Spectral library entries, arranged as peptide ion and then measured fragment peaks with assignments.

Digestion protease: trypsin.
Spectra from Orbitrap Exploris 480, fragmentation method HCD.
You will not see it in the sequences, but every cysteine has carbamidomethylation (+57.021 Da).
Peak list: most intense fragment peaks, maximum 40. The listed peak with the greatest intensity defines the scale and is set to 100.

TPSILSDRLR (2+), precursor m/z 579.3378
mz:102.055 intensity:5
mz:110.071 intensity:5
mz:120.081 intensity:10
mz:129.103 intensity:16
mz:136.076 intensity:5
mz:171.113 intensity:7 ion:a2+
mz:173.129 intensity:4 ion:internal SI-CO
mz:175.119 intensity:15 ion:y1+
mz:199.108 intensity:7 ion:b2+
mz:201.124 intensity:4 ion:internal SI
mz:249.125 intensity:3
mz:277.119 intensity:5
mz:286.140 intensity:5 ion:b3+
mz:288.203 intensity:4 ion:y2+
mz:399.227 intensity:3 ion:b4+
mz:444.305 intensity:18 ion:y3+
mz:480.287 intensity:9 ion:y8++
mz:520.302 intensity:6 ion:y9-NH3++
mz:528.813 intensity:20 ion:y9++
mz:548.324 intensity:4
mz:548.817 intensity:3
mz:552.334 intensity:3
mz:557.323 intensity:100
mz:567.234 intensity:4
mz:570.332 intensity:22 ion:prec-H2O++
mz:570.828 intensity:23 ion:prec-NH3++
mz:629.338 intensity:7 ion:y5-NH3+
mz:638.276 intensity:6
mz:646.366 intensity:5 ion:y5+
mz:673.399 intensity:4
mz:714.369 intensity:9 ion:b7+
mz:742.423 intensity:10 ion:y6-NH3+
mz:759.446 intensity:7 ion:y6+
mz:768.440 intensity:5
mz:865.405 intensity:4
mz:881.521 intensity:4
mz:915.524 intensity:3
mz:942.538 intensity:6 ion:y8-NH3+
mz:959.564 intensity:4 ion:y8+
mz:983.564 intensity:4 ion:b9+
Match confidence: 99%

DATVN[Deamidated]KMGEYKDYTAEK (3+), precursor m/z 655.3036
mz:102.055 intensity:33 ion:E immonium
mz:110.071 intensity:18
mz:129.102 intensity:100 ion:y1-H2O+
mz:130.087 intensity:20 ion:y1-NH3+
mz:136.076 intensity:33 ion:Y immonium
mz:147.113 intensity:41 ion:y1+
mz:159.077 intensity:68 ion:a2+
mz:159.113 intensity:12
mz:173.129 intensity:17
mz:187.071 intensity:43 ion:b2+
mz:270.109 intensity:21 ion:b3-H2O+
mz:272.172 intensity:18
mz:288.119 intensity:28 ion:b3+
mz:509.247 intensity:24 ion:y8++
mz:538.303 intensity:16
mz:593.282 intensity:34 ion:y15+++
mz:611.298 intensity:20 ion:y5+
mz:613.651 intensity:23
mz:616.962 intensity:17 ion:y16+++
mz:649.300 intensity:29 ion:prec-H2O+++
mz:668.303 intensity:11 ion:b12-H2O++
mz:670.083 intensity:13
mz:670.328 intensity:12
mz:702.096 intensity:12
mz:702.331 intensity:26
mz:702.593 intensity:14
mz:702.820 intensity:14
mz:726.331 intensity:36 ion:y6+
mz:731.849 intensity:22 ion:y12++
mz:734.601 intensity:16
mz:734.853 intensity:12
mz:763.111 intensity:12
mz:763.361 intensity:21
mz:763.603 intensity:15
mz:789.363 intensity:62 ion:y13++
mz:838.896 intensity:43 ion:y14++
mz:854.423 intensity:14 ion:y7+
mz:889.421 intensity:53 ion:y15++
mz:947.484 intensity:17
mz:1203.555 intensity:12 ion:y10+
Match confidence: 98%

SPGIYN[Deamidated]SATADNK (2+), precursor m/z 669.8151
mz:101.071 intensity:17
mz:102.055 intensity:48
mz:110.071 intensity:18
mz:120.081 intensity:17
mz:129.103 intensity:99 ion:y1-H2O+
mz:130.087 intensity:10 ion:y1-NH3+
mz:136.076 intensity:32 ion:Y immonium
mz:143.118 intensity:13
mz:147.113 intensity:18 ion:y1+
mz:155.081 intensity:11 ion:internal PG
mz:157.097 intensity:33 ion:a2+
mz:159.113 intensity:15
mz:175.120 intensity:14
mz:185.093 intensity:24 ion:b2+
mz:199.181 intensity:14
mz:217.082 intensity:11
mz:226.118 intensity:14
mz:241.082 intensity:12
mz:242.114 intensity:68 ion:b3+
mz:261.156 intensity:24 ion:y2+
mz:272.172 intensity:13
mz:327.203 intensity:43 ion:a4+
mz:355.200 intensity:26 ion:b4+
mz:447.216 intensity:10 ion:y4+
mz:548.268 intensity:11 ion:y5+
mz:609.325 intensity:11
mz:613.648 intensity:11
mz:626.297 intensity:34 ion:y12++
mz:633.281 intensity:10
mz:661.316 intensity:12
mz:706.339 intensity:30 ion:y7+
mz:773.383 intensity:10
mz:821.363 intensity:40 ion:y8+
mz:838.357 intensity:12
mz:892.407 intensity:11 ion:b9+
mz:949.414 intensity:16
mz:984.429 intensity:100 ion:y9+
mz:1097.514 intensity:13 ion:y10+
mz:1112.478 intensity:15
mz:1154.533 intensity:33 ion:y11+
Match confidence: 99%

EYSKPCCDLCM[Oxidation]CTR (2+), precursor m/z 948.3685
mz:105.376 intensity:7
mz:105.431 intensity:6
mz:129.102 intensity:78
mz:136.076 intensity:7 ion:Y immonium
mz:145.097 intensity:6
mz:173.093 intensity:5
mz:175.119 intensity:6 ion:y1+
mz:198.124 intensity:10 ion:internal SK-H2O
mz:216.134 intensity:66 ion:internal SK
mz:265.119 intensity:9 ion:a2+
mz:293.113 intensity:10 ion:b2+
mz:362.133 intensity:9 ion:b3-H2O+
mz:380.145 intensity:7 ion:b3+
mz:472.221 intensity:7
mz:490.232 intensity:6 ion:b4-H2O+
mz:508.238 intensity:6 ion:b4+
mz:662.752 intensity:6 ion:y10-CH4SO++
mz:694.748 intensity:26 ion:y10++
mz:726.796 intensity:7 ion:y11-CH4SO++
mz:748.893 intensity:7
mz:758.796 intensity:17 ion:y11++
mz:770.307 intensity:6
mz:792.353 intensity:4 ion:y6-CH4SO+
mz:802.309 intensity:15 ion:y12++
mz:856.351 intensity:10 ion:y6+
mz:883.844 intensity:7 ion:y13++
mz:907.363 intensity:30
mz:916.367 intensity:71 ion:prec-CH4SO++
mz:939.354 intensity:47 ion:prec-H2O++
mz:940.378 intensity:7
mz:942.087 intensity:5
mz:942.438 intensity:5
mz:971.376 intensity:4 ion:y7+
mz:1040.383 intensity:5 ion:b8+
mz:1128.442 intensity:5
mz:1131.415 intensity:6 ion:y8+
mz:1291.439 intensity:6 ion:y9+
mz:1324.492 intensity:55 ion:y10-CH4SO+
mz:1388.491 intensity:100 ion:y10+
mz:1390.456 intensity:5
Match confidence: 99%